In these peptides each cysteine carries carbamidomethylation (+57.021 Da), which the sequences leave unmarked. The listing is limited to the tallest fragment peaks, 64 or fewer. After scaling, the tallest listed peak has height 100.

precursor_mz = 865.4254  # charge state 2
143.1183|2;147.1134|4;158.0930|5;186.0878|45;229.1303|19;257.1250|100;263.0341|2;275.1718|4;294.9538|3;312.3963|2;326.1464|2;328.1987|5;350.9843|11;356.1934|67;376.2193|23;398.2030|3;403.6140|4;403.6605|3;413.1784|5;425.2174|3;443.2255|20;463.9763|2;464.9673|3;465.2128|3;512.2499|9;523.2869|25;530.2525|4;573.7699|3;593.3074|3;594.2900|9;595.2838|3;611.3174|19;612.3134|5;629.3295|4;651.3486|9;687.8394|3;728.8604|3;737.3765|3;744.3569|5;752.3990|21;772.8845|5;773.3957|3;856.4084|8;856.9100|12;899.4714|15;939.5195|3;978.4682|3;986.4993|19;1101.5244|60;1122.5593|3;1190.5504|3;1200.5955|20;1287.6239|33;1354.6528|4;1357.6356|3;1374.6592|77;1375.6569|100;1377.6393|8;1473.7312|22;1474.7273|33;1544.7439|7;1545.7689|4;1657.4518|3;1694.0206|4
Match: NAAVSSVDSFTQFTQK
Estimated probability: 0.99
Chemical formula: C75H116N20O27 | Precursor mass error: +2.5 ppm | Matched intensity: 90% | Precursor neutral mass: 1728.836 Da
Matched peaks: 147.1134 [y1+] | 158.0930 [a2+] | 186.0878 [b2+] | 229.1303 [a3+] | 257.1250 [b3+] | 275.1718 [y2+] | 328.1987 [a4+] | 356.1934 [b4+] | 376.2193 [y3+] | 425.2174 [b5-H2O+] | 443.2255 [b5+] | 512.2499 [b6-H2O+] | 523.2869 [y4+] | 530.2525 [b6+] | 611.3174 [b7-H2O+] | 629.3295 [b7+] | 651.3486 [y5+] | 687.8394 [y12++] | 728.8604 [y13-NH3++] | 737.3765 [y13++] | 744.3569 [b8+] | 752.3990 [y6+] | 772.8845 [y14++] | 856.4084 [p-H2O++] | 856.9100 [p-NH3++] | 899.4714 [y7+] | 978.4682 [b10+] | 986.4993 [y8+] | 1101.5244 [y9+] | 1190.5504 [b12-NH3+] | 1200.5955 [y10+] | 1287.6239 [y11+] | 1354.6528 [b13+] | 1357.6356 [y12-NH3+] | 1374.6592 [y12+] | 1375.6569 [y12+ M+1] | 1473.7312 [y13+] | 1474.7273 [y13+ M+1] | 1544.7439 [y14+]

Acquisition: Material from Homo sapiens was analysed. Method used for fragmentation: HCD.